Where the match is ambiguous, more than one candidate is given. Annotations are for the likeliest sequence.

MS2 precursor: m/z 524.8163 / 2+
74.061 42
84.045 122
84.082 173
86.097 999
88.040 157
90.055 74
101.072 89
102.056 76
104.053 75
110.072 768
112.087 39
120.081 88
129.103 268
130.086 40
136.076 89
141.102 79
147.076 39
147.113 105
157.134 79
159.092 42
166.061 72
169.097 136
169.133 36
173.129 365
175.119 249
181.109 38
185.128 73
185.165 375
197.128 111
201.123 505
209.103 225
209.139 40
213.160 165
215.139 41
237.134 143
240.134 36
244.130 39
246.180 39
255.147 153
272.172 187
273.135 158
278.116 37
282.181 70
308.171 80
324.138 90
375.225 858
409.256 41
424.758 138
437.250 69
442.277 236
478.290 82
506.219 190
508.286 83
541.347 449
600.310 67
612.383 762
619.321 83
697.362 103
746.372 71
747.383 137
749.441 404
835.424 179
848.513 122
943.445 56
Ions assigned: 86.097 Imm-L/I; 375.225 y7++; 110.072 Imm-H; 612.383 y6; 201.123 b2; 541.347 y5; 749.441 y7; 185.165 internal-LV-CO; 173.129 a2; 175.119 y1; 442.277 y4; 209.103 internal-HA; 272.172 y2; 213.160 internal-LV; 255.147 y2-NH3; 237.134 internal-VH; 424.758 y8++; 848.513 y8; 197.128 internal-VP; 508.286 b5; 308.171 internal-VHA; 282.181 b3-H2O; 437.250 b4; 409.256 a4; 209.139 internal-VH-CO; 112.087 Imm-R-NH3; 181.109 internal-HA-CO; 169.133 internal-VP-CO
Top candidate: SLVHAVAVPR
Assignment confidence: 0.99
Competing matches: nothing close
Molecular formula: C47H81N15O12
Matched intensity: 70%
Bond coverage: 7 of 9
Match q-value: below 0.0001
Protein match: Polysaccharide deacetylase domain protein (MXAN_1945, Q1DAZ0)
Position in protein: 33-42

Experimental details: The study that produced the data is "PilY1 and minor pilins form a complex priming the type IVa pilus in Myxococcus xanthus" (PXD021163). Species of origin: Myxococcus xanthus DK 1622. Experimental condition: strain: DK1622 derivative. The enzyme used for digestion was trypsin. Acquisition instrument: Q Exactive.